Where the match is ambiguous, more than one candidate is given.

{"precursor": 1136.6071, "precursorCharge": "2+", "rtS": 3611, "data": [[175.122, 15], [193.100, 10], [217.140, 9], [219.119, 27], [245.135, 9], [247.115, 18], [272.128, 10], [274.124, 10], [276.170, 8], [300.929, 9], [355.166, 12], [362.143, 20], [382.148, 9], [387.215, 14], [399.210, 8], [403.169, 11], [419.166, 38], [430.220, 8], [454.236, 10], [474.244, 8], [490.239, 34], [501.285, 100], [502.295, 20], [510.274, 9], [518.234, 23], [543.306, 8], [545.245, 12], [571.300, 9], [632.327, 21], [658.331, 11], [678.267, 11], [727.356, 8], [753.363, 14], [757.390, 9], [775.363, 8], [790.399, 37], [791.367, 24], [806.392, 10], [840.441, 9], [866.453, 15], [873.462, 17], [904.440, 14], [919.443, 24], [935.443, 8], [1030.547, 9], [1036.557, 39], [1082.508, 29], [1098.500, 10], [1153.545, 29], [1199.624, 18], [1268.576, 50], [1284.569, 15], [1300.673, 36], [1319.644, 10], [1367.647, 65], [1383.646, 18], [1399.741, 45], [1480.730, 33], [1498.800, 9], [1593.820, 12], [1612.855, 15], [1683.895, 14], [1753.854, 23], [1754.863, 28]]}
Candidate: MITATAANVVTYGIINESTFR (very high, 99%)
Modifications: none
Formula: C100H162N26O32S
Calculated mass: 2271.1569 Da
Matched intensity: 23%
Cleavages seen: 12 of 20
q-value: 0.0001
From protein: UDP-N-acetylmuramoyl-L-alanyl-D-glutamate--2,6-diaminopimelate ligase (murE, A0A1D2LWG4)
Location: 248-268
Taxon: Brochothrix thermosphacta
Residues the ladder does not order: M1-I2, T3-A6, G13-I14, N16-E17, S18-F20
Peak annotations: 175.122 (y1) | 217.140 (a2) | 245.135 (b2) | 399.210 (b4-H2O) | 510.274 (y4) | 571.300 (b6-H2O) | 753.363 (y6) | 866.453 (y7) | 873.462 (b9) | 1036.557 (y9) | 1199.624 (y10) | 1300.673 (y11) | 1399.741 (y12) | 1498.800 (y13) | 1612.855 (y14) | 1683.895 (y15)
Likely interfering peptide: MVDGVC(cam)LIVDAYEGTM(ox)PQTR/2 at m/z 1136.04, with 276.170 (y2) | 403.169 (b4) | 501.285 (y4) | 775.363 (b7) | 806.392 (y7) | 935.443 (y8) | 1098.500 (y9) | 1284.569 (y11) | 1383.646 (y12)

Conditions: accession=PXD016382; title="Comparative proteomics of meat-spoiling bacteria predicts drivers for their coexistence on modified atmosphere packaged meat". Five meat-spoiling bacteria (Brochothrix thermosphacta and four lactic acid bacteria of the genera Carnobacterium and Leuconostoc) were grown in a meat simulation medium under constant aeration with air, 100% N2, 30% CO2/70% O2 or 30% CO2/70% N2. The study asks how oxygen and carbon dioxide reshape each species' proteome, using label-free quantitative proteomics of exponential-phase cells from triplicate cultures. Sample details: material: bacterial cells; medium: meat simulation medium; time: exponential growth phase. Proteins were proteolysed with trypsin. Spectra from Q Exactive HF-X, fragmentation method HCD.